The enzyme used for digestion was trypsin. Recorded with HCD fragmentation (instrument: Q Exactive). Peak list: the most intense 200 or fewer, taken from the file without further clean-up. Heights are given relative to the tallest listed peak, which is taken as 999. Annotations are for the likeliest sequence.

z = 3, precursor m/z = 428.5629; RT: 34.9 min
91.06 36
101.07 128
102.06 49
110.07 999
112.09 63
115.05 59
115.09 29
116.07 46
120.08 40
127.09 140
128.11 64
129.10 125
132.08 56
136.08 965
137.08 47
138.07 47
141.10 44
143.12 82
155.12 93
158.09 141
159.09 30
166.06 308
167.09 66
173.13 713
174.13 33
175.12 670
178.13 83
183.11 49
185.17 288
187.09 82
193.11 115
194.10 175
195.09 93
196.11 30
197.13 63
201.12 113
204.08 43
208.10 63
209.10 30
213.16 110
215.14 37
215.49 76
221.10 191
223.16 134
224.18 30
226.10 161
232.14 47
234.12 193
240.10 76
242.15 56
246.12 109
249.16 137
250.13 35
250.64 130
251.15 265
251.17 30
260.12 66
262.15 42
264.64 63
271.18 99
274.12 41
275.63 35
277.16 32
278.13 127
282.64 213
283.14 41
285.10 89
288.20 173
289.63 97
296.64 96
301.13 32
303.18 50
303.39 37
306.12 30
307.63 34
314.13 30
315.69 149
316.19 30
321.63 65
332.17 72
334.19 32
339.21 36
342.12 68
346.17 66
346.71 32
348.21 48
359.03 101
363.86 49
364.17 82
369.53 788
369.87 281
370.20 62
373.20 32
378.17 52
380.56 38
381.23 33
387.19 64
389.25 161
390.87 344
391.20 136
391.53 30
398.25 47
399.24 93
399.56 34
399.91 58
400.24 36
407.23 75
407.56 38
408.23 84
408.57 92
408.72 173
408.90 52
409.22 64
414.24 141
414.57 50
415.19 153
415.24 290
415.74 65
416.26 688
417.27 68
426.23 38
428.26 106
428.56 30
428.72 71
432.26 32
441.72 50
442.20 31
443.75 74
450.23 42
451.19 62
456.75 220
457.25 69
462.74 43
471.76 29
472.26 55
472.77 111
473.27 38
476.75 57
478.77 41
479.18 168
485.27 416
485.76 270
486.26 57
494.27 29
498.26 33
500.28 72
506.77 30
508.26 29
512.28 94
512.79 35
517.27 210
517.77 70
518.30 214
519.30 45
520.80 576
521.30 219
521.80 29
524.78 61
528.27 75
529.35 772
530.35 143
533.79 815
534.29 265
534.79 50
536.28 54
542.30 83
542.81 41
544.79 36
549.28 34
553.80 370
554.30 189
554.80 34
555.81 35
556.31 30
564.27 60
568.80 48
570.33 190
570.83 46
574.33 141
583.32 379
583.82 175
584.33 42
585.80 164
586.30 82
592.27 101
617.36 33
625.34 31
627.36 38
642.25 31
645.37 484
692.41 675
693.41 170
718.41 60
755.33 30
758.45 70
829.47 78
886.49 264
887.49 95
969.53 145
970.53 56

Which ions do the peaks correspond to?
{"175.12": "y1", "288.20": "y2", "416.26": "y3", "529.35": "y4", "692.41": "y5", "346.71": "y5++", "829.47": "y6", "415.24": "y6++", "886.49": "y7", "443.75": "y7++", "517.27": "y8++", "585.80": "y9++", "390.87": "y9+++", "251.15": "b2", "592.27": "b5", "296.64": "b5++", "755.33": "b6", "378.17": "b6++", "158.09": "y1-NH3", "271.18": "y2-NH3", "398.25": "y3-H2O", "399.24": "y3-NH3", "969.53": "y8-CH4SO", "485.27": "y8-CH4SO++", "553.80": "y9-CH4SO++", "334.19": "b3-CH4SO", "528.27": "b5-CH4SO", "223.16": "a2", "564.27": "a5", "407.23": "prec-CH4SO+++", "428.56": "prec+++", "342.12": "int HM[+15.9949]G", "479.18": "int HM[+15.9949]GH", "518.30": "int YLQI", "101.07": "immonium Q", "110.07": "immonium H", "112.09": "immonium R-NH3", "136.08": "immonium Y", "137.08": "immonium Y isotope", "391.20": "y9+++ isotope", "391.53": "y9+++ 2nd isotope", "400.24": "y3-NH3 isotope", "407.56": "prec-CH4SO+++ isotope", "415.74": "y6++ isotope", "417.27": "y3 isotope", "517.77": "y8++ isotope", "519.30": "int YLQI isotope", "530.35": "y4 isotope", "554.30": "y9-CH4SO++ isotope", "554.80": "y9-CH4SO++ 2nd isotope", "586.30": "y9++ isotope", "693.41": "y5 isotope", "887.49": "y7 isotope", "970.53": "y8-CH4SO isotope"}

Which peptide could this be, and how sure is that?
1. IHM[+15.9949]GHYLQIR (99%)